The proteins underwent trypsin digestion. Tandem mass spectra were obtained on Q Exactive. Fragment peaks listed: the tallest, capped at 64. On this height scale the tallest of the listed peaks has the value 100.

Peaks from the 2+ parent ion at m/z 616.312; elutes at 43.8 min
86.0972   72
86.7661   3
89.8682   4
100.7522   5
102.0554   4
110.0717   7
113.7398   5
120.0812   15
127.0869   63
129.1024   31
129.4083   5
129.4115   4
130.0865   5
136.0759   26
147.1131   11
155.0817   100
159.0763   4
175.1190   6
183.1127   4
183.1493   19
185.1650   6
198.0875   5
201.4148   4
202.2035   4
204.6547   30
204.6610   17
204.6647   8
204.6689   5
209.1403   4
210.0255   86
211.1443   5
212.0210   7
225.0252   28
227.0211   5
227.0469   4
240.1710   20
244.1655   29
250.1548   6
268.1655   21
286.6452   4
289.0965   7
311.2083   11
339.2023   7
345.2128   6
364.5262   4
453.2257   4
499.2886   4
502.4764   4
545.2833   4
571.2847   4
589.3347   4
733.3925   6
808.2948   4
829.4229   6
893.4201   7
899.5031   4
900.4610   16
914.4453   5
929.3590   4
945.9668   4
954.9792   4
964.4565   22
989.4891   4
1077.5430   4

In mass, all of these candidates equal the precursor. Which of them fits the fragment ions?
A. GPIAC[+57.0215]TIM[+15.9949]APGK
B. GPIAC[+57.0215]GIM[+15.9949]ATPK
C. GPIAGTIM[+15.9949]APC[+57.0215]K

Choice B (GPIAC[+57.0215]GIM[+15.9949]ATPK). How many b and y ions does each candidate match? 8 for A, 10 for B and 7 for C.

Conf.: very high
Peaks accounted for: 147.1131 (y1) | 244.1655 (y2) | 345.2128 (y3) | 733.3925 (y7) | 893.4201 (y8) | 964.4565 (y9) | 1077.5430 (y10) | 155.0817 (b2) | 268.1655 (b3) | 339.2023 (b4) | 129.1024 (y1-H2O) | 130.0865 (y1-NH3) | 499.2886 (y5-CH4SO) | 829.4229 (y8-CH4SO) | 900.4610 (y9-CH4SO) | 250.1548 (b3-H2O) | 127.0869 (a2) | 240.1710 (a3) | 311.2083 (a4) | 183.1493 (internal PI-CO) | 211.1443 (internal PI) | 289.0965 (internal AC[+57.0215]G) | 86.0972 (Imm-L/I)